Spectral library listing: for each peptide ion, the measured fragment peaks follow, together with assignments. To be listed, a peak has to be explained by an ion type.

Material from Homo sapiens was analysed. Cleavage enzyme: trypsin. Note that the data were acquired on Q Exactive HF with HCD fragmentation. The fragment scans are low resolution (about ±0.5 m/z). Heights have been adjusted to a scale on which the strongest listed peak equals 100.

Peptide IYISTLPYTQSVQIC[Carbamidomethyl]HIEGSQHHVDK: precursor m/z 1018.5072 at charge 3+
136.1	63	Y immonium
249.1	99	a2
277.2	100	b2
344.1	14	y3-NH3
361.3	13	y3
362.1	19	a3
390.2	18	b3
498.2	24	y4
560.3	17	b5-H2O
635.4	16	y5
804.4	12	b14++
890.4	9	y8-NH3
907.4	24	y8
908.4	13	y8 isotope
1001.6	13	y17++
1036.4	16	y9
1052.2	12	y18++
1149.5	15	y10
1150.6	9	y10 isotope
1286.6	16	y11
1446.6	17	y12
Posterior probability: 99%

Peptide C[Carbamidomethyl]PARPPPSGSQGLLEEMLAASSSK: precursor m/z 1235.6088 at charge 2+
129.1	25	y1-H2O
216.1	21	y2-H2O
234.2	31	y2
321.1	27	y3
329.0	24	b3
408.3	45	y4
457.3	19	a4
479.3	46	y5
485.3	100	b4
550.3	41	y6
653.3	60	b13++
663.3	25	y7
709.9	44	b14++
759.4	19	b7-NH3
774.4	45	b15++
863.4	21	b8
1007.5	18	b10
1192.6	47	b12
1305.7	37	b13
Posterior probability: 99%

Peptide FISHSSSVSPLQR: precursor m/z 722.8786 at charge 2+
175.1	15	y1
233.2	31	a2
513.2	28	y4
549.4	19	y10++
659.3	49	b6
660.5	17	b6 isotope
713.9	24	precursor-H2O++
786.4	19	y7
873.4	53	y8
874.5	20	y8 isotope
960.5	100	y9
961.3	44	y9 isotope
1097.6	33	y10
1184.6	26	y11
1185.4	14	y11 isotope
Posterior probability: 99%